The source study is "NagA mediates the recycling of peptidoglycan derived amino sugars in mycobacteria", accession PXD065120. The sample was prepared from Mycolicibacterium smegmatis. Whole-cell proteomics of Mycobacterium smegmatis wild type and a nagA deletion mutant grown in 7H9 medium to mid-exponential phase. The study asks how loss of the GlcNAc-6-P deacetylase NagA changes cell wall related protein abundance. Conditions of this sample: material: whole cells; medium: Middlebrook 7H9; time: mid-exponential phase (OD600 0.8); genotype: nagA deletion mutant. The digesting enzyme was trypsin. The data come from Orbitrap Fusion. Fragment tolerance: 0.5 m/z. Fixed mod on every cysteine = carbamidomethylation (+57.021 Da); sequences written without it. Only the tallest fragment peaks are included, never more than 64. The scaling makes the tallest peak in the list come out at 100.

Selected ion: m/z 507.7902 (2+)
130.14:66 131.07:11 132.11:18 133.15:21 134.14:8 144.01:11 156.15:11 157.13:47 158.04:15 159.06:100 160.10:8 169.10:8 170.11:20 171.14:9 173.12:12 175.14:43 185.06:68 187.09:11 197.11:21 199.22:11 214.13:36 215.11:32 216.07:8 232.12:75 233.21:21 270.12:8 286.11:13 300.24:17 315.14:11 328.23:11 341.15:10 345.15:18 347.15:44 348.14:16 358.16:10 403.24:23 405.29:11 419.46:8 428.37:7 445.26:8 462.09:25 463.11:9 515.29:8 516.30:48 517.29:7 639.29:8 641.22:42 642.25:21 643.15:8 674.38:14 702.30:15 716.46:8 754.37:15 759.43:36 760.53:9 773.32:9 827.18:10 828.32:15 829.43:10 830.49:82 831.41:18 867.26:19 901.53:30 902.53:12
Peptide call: LAAGWLVER
How sure: high
Error: +0.0 ppm | Intensity explained: 39% | Backbone bonds with an ion: 7 of 8 | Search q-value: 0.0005 | From protein: UDP-N-acetylenolpyruvoylglucosamine reductase (murB, A0QQZ3) | Protein positions: 287-295 | Protein's organism: Mycolicibacterium smegmatis | Observed mass: 1013.566 Da
Identified fragments: 175.14: y1; 403.24: y3; 516.30: y4; 702.30: y5; 759.43: y6; 830.49: y7; 901.53: y8; 185.06: b2; 157.13: a2 or y1-H2O; 159.06: immonium W; 517.29: y4 iso1; 760.53: y6 iso1; 831.41: y7 iso1; 902.53: y8 iso1